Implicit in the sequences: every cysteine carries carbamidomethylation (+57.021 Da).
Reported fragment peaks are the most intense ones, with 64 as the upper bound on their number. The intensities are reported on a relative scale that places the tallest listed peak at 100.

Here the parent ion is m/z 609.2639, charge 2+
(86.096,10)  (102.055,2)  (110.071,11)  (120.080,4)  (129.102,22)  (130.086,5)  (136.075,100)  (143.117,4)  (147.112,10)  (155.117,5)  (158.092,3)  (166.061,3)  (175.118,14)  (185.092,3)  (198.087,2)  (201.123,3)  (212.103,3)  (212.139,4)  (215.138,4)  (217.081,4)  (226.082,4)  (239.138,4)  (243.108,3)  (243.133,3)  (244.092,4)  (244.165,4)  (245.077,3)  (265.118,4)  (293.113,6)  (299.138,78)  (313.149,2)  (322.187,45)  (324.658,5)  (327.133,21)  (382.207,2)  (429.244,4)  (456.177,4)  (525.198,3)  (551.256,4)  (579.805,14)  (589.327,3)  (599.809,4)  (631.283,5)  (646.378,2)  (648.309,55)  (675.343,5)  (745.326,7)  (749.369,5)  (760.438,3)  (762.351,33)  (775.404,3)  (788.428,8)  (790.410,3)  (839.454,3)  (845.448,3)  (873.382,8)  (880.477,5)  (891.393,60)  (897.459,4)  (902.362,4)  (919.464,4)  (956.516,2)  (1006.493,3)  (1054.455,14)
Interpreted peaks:
102.06: E immonium
120.08: F immonium
136.08: Y immonium
158.09: y1-NH3
175.12: y1
212.10: int. NP
226.08: int. EN-H2O
244.09: int. EN
265.12: int. YE-CO
293.11: int. YE
299.14: a2
322.19: y2
324.66: y5 2+
327.13: b2
456.18: b3
551.26: y4
631.28: y5-NH3
648.31: y5
745.33: y6-NH3
762.35: y6
873.38: y7-H2O
891.39: y7
1054.46: y8
Sequence: YYENPNDFR [99%]
Mods: none
Monoisotopic mass: 1216.5149 Da
Precursor mass error: -1.4 ppm
Backbone bonds with an ion: 7 of 8
Observed mass: 1216.513 Da
Residues the ladder does not order: N6-D7

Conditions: Sample: Prevotella intermedia ATCC 25611 = DSM 20706. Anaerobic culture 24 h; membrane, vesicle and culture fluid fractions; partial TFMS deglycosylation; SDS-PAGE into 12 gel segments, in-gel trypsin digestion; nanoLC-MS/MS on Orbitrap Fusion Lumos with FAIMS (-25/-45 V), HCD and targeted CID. Cleavage enzyme: trypsin. The spectra were recorded on Orbitrap Fusion Lumos.